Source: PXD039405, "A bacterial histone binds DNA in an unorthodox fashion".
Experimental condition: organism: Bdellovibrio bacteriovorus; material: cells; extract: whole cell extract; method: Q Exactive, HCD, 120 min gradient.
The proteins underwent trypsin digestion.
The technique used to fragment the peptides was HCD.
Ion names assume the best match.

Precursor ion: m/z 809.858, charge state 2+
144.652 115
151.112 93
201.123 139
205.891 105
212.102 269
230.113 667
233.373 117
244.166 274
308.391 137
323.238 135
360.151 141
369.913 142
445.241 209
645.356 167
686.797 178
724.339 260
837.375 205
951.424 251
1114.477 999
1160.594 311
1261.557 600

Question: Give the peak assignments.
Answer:
m/z 244.166: y2
m/z 445.241: y4
m/z 837.375: y7
m/z 951.424: y8
m/z 1114.477: y9
m/z 1261.557: y10
m/z 230.113: b3
m/z 686.797: y11-NH3++
m/z 212.102: b3-H2O

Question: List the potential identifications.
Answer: GATQFYNNYDNSPK
Conf.: 99%
Other possibilities: none close

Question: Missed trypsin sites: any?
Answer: No site was missed.

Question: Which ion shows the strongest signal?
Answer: Assignment for m/z 1114.477: y9, i.e. the last 9 residues (YNNYDNSPK), charge 1+.

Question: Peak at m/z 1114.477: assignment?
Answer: At m/z 1114.477 the ion is y9, which denotes the last 9 residues (YNNYDNSPK), charge 1+.

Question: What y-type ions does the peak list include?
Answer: y2, y4, y7, y8, y9 and y10.